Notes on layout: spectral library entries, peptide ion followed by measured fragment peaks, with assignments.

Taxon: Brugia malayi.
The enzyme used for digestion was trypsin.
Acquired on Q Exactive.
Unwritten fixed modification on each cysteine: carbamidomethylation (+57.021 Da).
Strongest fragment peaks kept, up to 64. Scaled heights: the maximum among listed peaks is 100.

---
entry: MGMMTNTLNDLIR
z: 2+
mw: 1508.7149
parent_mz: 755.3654
mass: [101.071, 104.053, 110.071, 113.071, 120.081, 129.102, 130.065, 136.075, 142.068, 156.113, 158.092, 160.079, 161.074, 171.076, 175.118, 187.089, 187.143, 189.069, 198.087, 198.122, 199.070, 215.085, 216.097, 226.118, 227.084, 230.076, 233.095, 271.176, 272.105, 275.087, 288.202, 299.133, 317.145, 320.108, 326.132, 343.160, 369.122, 375.150, 401.285, 403.144, 421.154, 516.312, 586.804, 595.810, 612.787, 630.354, 661.333, 684.036, 709.346, 737.839, 743.439, 746.357, 842.374, 844.485, 850.744, 941.496, 958.527, 1042.548, 1059.575, 1121.566, 1143.569, 1172.596, 1190.617, 1378.667]
abundance: [3, 100, 12, 5, 24, 4, 5, 14, 4, 3, 4, 7, 13, 3, 37, 4, 5, 48, 4, 3, 5, 4, 10, 5, 4, 6, 6, 7, 4, 7, 5, 3, 3, 47, 3, 10, 3, 10, 24, 5, 3, 9, 3, 3, 3, 20, 3, 3, 4, 3, 21, 16, 4, 25, 4, 8, 38, 9, 56, 4, 3, 5, 26, 7]
ion: [null, "imm(M)", null, null, null, null, null, null, null, null, "y1-NH3", null, "a2", null, "y1", null, null, "b2", "internal-TN-H2O", null, null, "internal-MT-H2O", "internal-TN", null, null, "internal-ND", "internal-MT", "y2-NH3", null, null, "y2", "internal-TNT-H2O", "internal-TNT", "b3", null, "internal-LND", null, null, "y3", null, "internal-GMMT", "y4", "y10-H2O++", "y10++", null, "y5", "y11++", null, null, null, "y6", "p-H2O++", null, "y7", null, "y8-NH3", "y8", "y9-NH3", "y9", null, null, "y10-H2O", "y10", "y12"]
ID confidence: 99%

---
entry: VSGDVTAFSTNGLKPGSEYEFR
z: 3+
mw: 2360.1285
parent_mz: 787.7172
mass: [101.071, 102.055, 110.071, 120.080, 126.091, 129.102, 130.065, 136.075, 145.060, 147.112, 155.081, 159.091, 159.112, 169.096, 171.112, 173.091, 175.118, 183.112, 187.107, 189.086, 201.122, 226.081, 226.118, 233.164, 235.106, 244.092, 260.086, 273.117, 285.154, 293.111, 298.138, 322.185, 331.159, 359.154, 430.227, 483.265, 556.769, 662.287, 694.302, 706.633, 727.059, 755.027, 782.378, 792.880, 866.415, 866.916, 887.383, 901.934, 951.412, 952.459, 984.436, 1001.988, 1002.490, 1059.509, 1088.018, 1088.520, 1112.525, 1123.026, 1131.530, 1132.031, 1599.250, 1904.872, 2132.425, 2323.409]
abundance: [11, 12, 31, 80, 12, 50, 10, 59, 14, 15, 17, 15, 31, 13, 11, 17, 49, 12, 59, 11, 15, 12, 18, 13, 13, 13, 44, 11, 15, 12, 13, 27, 15, 54, 10, 18, 12, 12, 10, 10, 10, 10, 11, 21, 53, 64, 12, 41, 10, 88, 100, 14, 33, 14, 37, 66, 24, 13, 28, 72, 10, 11, 10, 10]
ion: [null, "imm(E)", null, "imm(F)", null, null, null, "imm(Y)", "internal-SG", null, "internal-PG", null, "a2", "b2-H2O", "internal-GL", "internal-TA", "y1", "internal-VT-H2O", "b2", "internal-ST", "internal-VT", null, "y3++", null, "internal-FS", null, "internal-SGD", "internal-TNG", "internal-NGL", "internal-EY", null, "y2", "a4", "b4", null, null, "y9++", null, null, null, null, null, null, "y14++", "y15++", "y15++ M+1", "y7", "y16++", null, "y17++", "y8", "y18++", "y18++ M+1", "y19++", "y20++", "y20++ M+1", "y9", "y21-NH3++", "y21++", "y21++ M+1", null, null, null, null]
ID confidence: 99%

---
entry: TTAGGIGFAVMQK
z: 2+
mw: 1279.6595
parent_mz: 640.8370
mass: [101.071, 102.055, 104.053, 110.071, 112.076, 120.081, 129.065, 129.102, 130.086, 133.043, 136.076, 141.065, 143.117, 145.097, 147.112, 155.081, 157.097, 159.076, 167.081, 171.076, 173.092, 175.107, 175.119, 177.102, 183.112, 185.092, 186.086, 197.128, 199.180, 203.102, 205.097, 212.102, 214.154, 234.144, 240.133, 246.126, 256.128, 257.159, 258.144, 260.105, 271.175, 275.170, 276.133, 349.170, 370.171, 375.201, 389.147, 406.210, 483.253, 505.280, 539.787, 576.315, 609.817, 723.383, 751.328, 780.404, 792.359, 850.395, 851.398, 893.483, 940.423, 950.510, 1007.530, 1078.567]
abundance: [27, 8, 13, 7, 11, 100, 24, 28, 74, 6, 11, 12, 18, 11, 24, 7, 21, 13, 6, 7, 11, 40, 6, 6, 8, 66, 10, 11, 7, 32, 11, 8, 9, 22, 8, 7, 22, 10, 20, 10, 9, 15, 27, 10, 10, 9, 6, 31, 7, 10, 7, 11, 8, 8, 12, 53, 16, 11, 11, 8, 8, 10, 24, 38]
ion: ["imm(Q)", null, "imm(M)", null, null, "imm(F)", "internal-AG", "y1-H2O", "y1-NH3", null, null, null, null, "internal-TA-CO", "y1", "internal-TA-H2O", null, null, null, null, "internal-TA", "a2", null, "internal-GF-CO", null, "b2-H2O", "internal-AGG", null, null, "b2", "internal-GF", null, null, null, null, null, "b3-H2O", "y2-H2O", "y2-NH3", "internal-MQ", null, "y2", "internal-GFA", null, "b5-H2O", "internal-GIGF", null, "y3", "b6-H2O", "y4", "y11++", "y5", null, "y6", null, "y7", null, null, null, "y8", null, "y9", "y10", "y11"]
ID confidence: 99%

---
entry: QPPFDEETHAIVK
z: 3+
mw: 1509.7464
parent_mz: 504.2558
mass: [101.071, 102.055, 110.071, 120.081, 129.066, 129.102, 130.086, 136.075, 147.113, 157.133, 175.118, 180.113, 181.097, 185.128, 201.123, 208.107, 209.092, 209.103, 211.119, 217.081, 217.133, 239.113, 245.076, 245.127, 246.180, 263.102, 284.183, 304.176, 310.150, 322.186, 359.264, 360.155, 414.679, 428.676, 429.218, 430.303, 454.743, 461.201, 463.750, 464.194, 498.251, 518.228, 521.263, 532.227, 567.255, 567.359, 567.744, 568.243, 594.797, 624.285, 624.786, 643.323, 668.407, 673.819, 683.259, 696.297, 796.346, 797.447, 825.340, 830.328, 926.388, 927.381, 1041.511, 1188.587]
abundance: [9, 18, 100, 51, 8, 40, 38, 8, 39, 6, 7, 35, 77, 7, 4, 71, 68, 11, 4, 6, 41, 12, 9, 11, 19, 5, 5, 5, 12, 6, 7, 21, 6, 6, 44, 8, 4, 4, 5, 9, 100, 6, 8, 13, 13, 9, 12, 14, 19, 6, 9, 73, 8, 5, 7, 5, 5, 6, 4, 7, 7, 9, 7, 6]
ion: ["a1", "imm(E)", "imm(H)", "imm(F)", null, "y1-H2O", "y1-NH3", null, "y1", "internal-AI-CO", null, null, null, "internal-AI", null, "b2-H2O", "b2-NH3", "internal-HA", "internal-TH-CO", "internal-DE-CO", "internal-PF-CO", "internal-TH", "internal-DE", "internal-PF", "y2", "internal-FD", "y5++", null, "internal-THA", "internal-HAI", "y3", "internal-PFD", null, null, "y11+++", "y4", "y8-H2O++", null, "y8++", null, "p-H2O+++", null, "y9++", "b9-H2O++", "b5-H2O", "y5", "b10-H2O++", "b5-NH3", "y10++", "b11-H2O++", "b11-H2O++ M+1", "y11++", "y6", "b12-H2O++", null, "b6-H2O", null, "y7", "b7-H2O", null, "b8-H2O", null, "y9", "y10"]
ID confidence: 99%

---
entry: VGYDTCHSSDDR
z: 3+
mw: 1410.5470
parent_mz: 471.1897
mass: [101.071, 102.055, 110.071, 110.075, 112.087, 116.071, 119.049, 119.081, 120.081, 129.102, 130.086, 133.043, 136.076, 143.118, 147.113, 157.097, 158.092, 169.133, 171.076, 171.113, 175.119, 186.123, 189.087, 191.118, 193.097, 197.128, 207.087, 213.087, 216.098, 217.081, 219.113, 221.091, 225.098, 246.181, 251.103, 273.119, 279.097, 281.070, 290.145, 298.096, 307.212, 326.170, 336.117, 338.182, 343.233, 358.651, 427.156, 453.317, 489.190, 492.203, 510.230, 546.704, 579.236, 628.233, 628.737, 642.380, 647.738, 656.745, 701.427, 716.296, 723.339, 771.419, 876.326, 977.370]
abundance: [3, 5, 64, 3, 6, 8, 6, 6, 25, 25, 6, 9, 100, 21, 13, 12, 13, 7, 4, 10, 50, 4, 5, 9, 44, 4, 5, 6, 5, 4, 6, 12, 4, 4, 5, 7, 8, 4, 56, 8, 4, 4, 7, 15, 11, 6, 5, 9, 10, 8, 6, 13, 26, 13, 15, 7, 6, 52, 7, 19, 6, 4, 5, 5]
ion: [null, null, "imm(H)", null, "imm(R-NH3)", null, null, null, null, "a2", null, "imm(C(cam))", "imm(Y)", null, null, "b2", "y1-NH3", null, null, null, "y1", null, "internal-DT-CO", null, "internal-GY-CO", null, "internal-HS-H2O", null, null, "internal-DT", null, "internal-GY", "internal-HS", null, "internal-YD-CO", "y2-NH3", "internal-YD", null, "y2", "internal-CH", null, null, "internal-GYD", null, null, "y6++", "internal-HSSD", null, "y8++", "y4", null, "y9++", "y5", "y10++", "y10++ M+1", null, "y11-H2O++", "y11++", null, "y6", null, null, "y7", "y8"]
ID confidence: 99%